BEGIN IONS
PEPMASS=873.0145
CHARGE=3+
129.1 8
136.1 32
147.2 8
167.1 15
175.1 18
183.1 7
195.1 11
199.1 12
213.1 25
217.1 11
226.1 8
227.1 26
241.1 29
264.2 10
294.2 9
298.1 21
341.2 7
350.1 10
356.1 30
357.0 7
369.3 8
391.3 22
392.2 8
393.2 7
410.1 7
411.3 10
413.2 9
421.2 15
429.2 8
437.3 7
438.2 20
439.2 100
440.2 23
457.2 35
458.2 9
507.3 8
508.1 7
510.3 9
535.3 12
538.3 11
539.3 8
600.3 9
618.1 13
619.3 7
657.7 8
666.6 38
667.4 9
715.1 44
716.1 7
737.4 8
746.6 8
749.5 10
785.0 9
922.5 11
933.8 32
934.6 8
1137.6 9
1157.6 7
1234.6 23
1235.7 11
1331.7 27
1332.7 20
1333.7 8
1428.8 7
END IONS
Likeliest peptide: (+42.01)-S(+79.97)EDTVPEAAS(+79.97)PPPSQGQHYFDR
Reliability: 90%
Not ruled out: (+42.01)-SEDT(+79.97)VPEAAS(+79.97)PPPSQGQHYFDR (5%)
Chemical formula: C106H155N29O45P2
Mass error: +0.4 ppm
Matched intensity: 44%
Backbone bonds with an ion: 9 of 21
Residues whose order the peaks leave open: S1-S10, S14-Q15, G16-Q17, F20-D21
Identified fragments, assuming the first: 136.1: imm(Y), 175.1: y1, 241.1: b2-H3PO4, 356.1: b3-H3PO4, 357.0: b3-H3PO4 13C, 369.3: y5 2+, 437.3: y3, 457.2: b4-H3PO4, 458.2: b4-H3PO4 13C, 600.3: y4, 618.1: y10 2+, 666.6: y11 2+, 715.1: y12 2+, 737.4: y5, 749.5: y13-H3PO4 2+, 922.5: y7, 933.8: y16 2+ or y17-H3PO4 2+, 1137.6: y9, 1234.6: y10, 1235.7: y10 13C, 1331.7: y11, 1332.7: y11 13C, 1428.8: y12

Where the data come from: Taxonomy: Mus musculus. Instrument used: Orbitrap Fusion Lumos. The fragment scans are low resolution (about ±0.5 m/z).